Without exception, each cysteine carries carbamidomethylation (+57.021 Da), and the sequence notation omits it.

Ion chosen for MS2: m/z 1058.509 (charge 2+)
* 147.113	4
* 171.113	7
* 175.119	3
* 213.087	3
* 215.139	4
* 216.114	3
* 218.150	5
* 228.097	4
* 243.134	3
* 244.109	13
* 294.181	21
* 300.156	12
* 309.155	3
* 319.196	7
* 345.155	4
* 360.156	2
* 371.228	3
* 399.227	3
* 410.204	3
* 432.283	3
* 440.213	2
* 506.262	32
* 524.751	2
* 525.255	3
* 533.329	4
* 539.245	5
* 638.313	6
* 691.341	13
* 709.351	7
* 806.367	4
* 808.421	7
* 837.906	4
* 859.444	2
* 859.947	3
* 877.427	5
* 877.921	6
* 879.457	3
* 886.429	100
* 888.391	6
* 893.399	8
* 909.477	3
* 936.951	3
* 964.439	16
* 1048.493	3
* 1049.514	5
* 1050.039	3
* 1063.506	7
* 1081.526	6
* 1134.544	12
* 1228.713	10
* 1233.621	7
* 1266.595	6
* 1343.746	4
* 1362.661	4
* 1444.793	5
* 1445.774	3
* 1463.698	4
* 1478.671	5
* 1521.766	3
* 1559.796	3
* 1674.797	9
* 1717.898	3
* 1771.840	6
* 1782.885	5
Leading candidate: GWTPPNTEVAVASN[+0.9840]GQPDFK
Assignment confidence: 99%
Competing matches: none in contention
Modifications: deamidation on N14; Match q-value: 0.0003; Protein match: Non-haem dioxygenase N-terminal domain-containing protein (MXAN_3878, Q1D5L5); Taxon: Myxococcus xanthus; Residues whose order the peaks leave open: G1-W2, P5-N6, G15-Q16, P17-D18
Fragment ions: 147.11 = y1, 294.18 = y2, 506.26 = y4, 691.34 = y6, 806.37 = y7, 893.40 = y8, 964.44 = y9, 1063.51 = y10, 1134.54 = y11, 1233.62 = y12, 1362.66 = y13, 1463.70 = y14, 1674.80 = y16, 837.91 = y16²⁺, 1771.84 = y17, 886.43 = y17²⁺, 936.95 = y18²⁺, 244.11 = b2, 345.16 = b3, 877.43 = y17-H2O²⁺, 877.92 = y17-NH3²⁺, 216.11 = a2, 171.11 = int VA, 213.09 = int PD, 300.16 = int EVA, 309.16 = int PPN, 360.16 = int PDF, 399.23 = int EVAV, 410.20 = int TPPN, 539.25 = int PPNTE, 638.31 = int PPNTEV

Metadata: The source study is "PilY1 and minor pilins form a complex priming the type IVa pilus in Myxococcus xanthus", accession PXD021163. The sample analysed here came from Myxococcus xanthus DK 1622. Recorded for this sample: strain: DK1622 derivative. Protease: trypsin. Instrument = Q Exactive.